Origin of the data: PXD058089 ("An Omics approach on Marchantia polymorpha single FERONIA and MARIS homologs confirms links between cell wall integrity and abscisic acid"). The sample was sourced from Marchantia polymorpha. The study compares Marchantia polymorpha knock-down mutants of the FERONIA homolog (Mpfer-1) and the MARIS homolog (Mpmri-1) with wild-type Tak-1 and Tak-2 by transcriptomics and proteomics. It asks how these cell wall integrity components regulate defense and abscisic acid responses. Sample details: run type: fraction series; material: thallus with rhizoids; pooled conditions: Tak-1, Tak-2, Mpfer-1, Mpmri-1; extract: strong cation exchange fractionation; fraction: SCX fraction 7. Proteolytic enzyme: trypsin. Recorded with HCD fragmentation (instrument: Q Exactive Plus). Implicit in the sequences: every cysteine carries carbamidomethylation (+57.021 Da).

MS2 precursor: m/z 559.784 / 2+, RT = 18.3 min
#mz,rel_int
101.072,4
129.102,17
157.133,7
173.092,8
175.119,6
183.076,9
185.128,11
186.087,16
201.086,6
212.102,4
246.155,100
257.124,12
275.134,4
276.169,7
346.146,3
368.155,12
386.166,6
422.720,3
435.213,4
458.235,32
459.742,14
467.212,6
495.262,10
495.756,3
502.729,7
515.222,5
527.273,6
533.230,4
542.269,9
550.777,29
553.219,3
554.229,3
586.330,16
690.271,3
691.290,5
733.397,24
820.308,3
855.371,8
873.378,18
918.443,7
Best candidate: EAGQFKPDAR
P(correct): 99%
PTMs: none
Matched intensity: 70%
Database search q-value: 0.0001
Protein's organism: Marchantia polymorpha
Interpreted peaks: 246.155 y2; 458.235 y4; 550.777 prec-H2O^2; 733.397 y6; 586.330 y5; 186.087 internal GQ; 459.742 y8^2; 257.124 internal AGQ; 368.155 b4-H2O; 495.262 y9^2; 183.076 b2-H2O; 173.092 a2; 276.169 internal FK; 175.119 y1; 201.086 b2; 386.166 b4; 515.222 b5-H2O; 533.230 b5; 422.720 y7-NH3^2